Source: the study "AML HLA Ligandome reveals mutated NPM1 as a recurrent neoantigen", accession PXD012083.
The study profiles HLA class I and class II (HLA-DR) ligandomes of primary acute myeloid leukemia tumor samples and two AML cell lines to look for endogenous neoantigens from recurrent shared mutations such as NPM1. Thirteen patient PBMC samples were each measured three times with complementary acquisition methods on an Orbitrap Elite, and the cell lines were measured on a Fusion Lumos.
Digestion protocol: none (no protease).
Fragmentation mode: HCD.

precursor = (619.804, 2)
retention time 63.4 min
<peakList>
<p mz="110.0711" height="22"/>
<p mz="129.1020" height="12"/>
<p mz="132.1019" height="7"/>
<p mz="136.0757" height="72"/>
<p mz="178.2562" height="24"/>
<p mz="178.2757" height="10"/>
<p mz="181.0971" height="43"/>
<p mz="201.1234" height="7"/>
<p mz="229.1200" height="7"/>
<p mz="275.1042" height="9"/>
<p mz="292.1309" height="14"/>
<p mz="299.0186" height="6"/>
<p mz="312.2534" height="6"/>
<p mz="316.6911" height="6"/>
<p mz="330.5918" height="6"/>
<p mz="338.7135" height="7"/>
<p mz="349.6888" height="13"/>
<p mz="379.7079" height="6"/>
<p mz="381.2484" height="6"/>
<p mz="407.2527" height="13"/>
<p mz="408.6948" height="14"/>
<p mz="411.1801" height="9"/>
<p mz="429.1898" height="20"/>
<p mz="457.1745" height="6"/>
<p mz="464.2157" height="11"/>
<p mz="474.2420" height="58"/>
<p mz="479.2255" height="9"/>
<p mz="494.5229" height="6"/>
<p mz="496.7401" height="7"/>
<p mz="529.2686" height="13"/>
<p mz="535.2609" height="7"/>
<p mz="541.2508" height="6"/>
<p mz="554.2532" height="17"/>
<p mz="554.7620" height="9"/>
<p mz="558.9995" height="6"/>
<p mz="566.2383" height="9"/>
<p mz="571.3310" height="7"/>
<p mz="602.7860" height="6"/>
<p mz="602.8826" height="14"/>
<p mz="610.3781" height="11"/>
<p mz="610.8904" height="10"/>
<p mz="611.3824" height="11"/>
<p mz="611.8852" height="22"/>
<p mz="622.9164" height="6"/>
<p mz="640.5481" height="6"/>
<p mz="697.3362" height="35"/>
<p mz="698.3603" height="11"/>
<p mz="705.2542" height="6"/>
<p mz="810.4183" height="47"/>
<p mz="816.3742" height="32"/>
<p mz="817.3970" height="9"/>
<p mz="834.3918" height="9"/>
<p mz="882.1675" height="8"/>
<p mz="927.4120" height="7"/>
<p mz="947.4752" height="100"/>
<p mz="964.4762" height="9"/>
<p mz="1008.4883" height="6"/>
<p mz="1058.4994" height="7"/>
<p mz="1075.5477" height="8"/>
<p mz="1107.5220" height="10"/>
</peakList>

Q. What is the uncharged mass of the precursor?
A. Subtract 1.00728 from the m/z and multiply the result by 2: 1237.593 Da.

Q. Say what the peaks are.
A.
132.1019,y1
697.3362,y5
810.4183,y6
947.4752,y7
474.2420,y7++
1075.5477,y8
292.1309,b2
429.1898,b3
698.3603,b5
349.6888,b5++
496.7401,b7++
1107.5220,b8
554.2532,b8++
229.1200,y2-H2O
1058.4994,y8-NH3
529.2686,y8-H2O++
275.1042,b2-NH3
411.1801,b3-H2O
407.2527,HIR internal
566.2383,RMYD internal
110.0711,H immonium
136.0757,Y immonium

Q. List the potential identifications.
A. YQHIRMYDL
Posterior probability: 0.99
Lower-ranked matches: none close

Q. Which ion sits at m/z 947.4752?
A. m/z: 947.4752 | Ion: y7 | Description: the last 7 residues (HIRMYDL), charge 1+

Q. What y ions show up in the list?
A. y1, y5, y6, y7 and y8.

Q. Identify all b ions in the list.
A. b2, b3, b5, b7 and b8.

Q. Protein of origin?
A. Target of rapamycin complex subunit LST8 (MLST8, Q9BVC4), residues 62 to 70.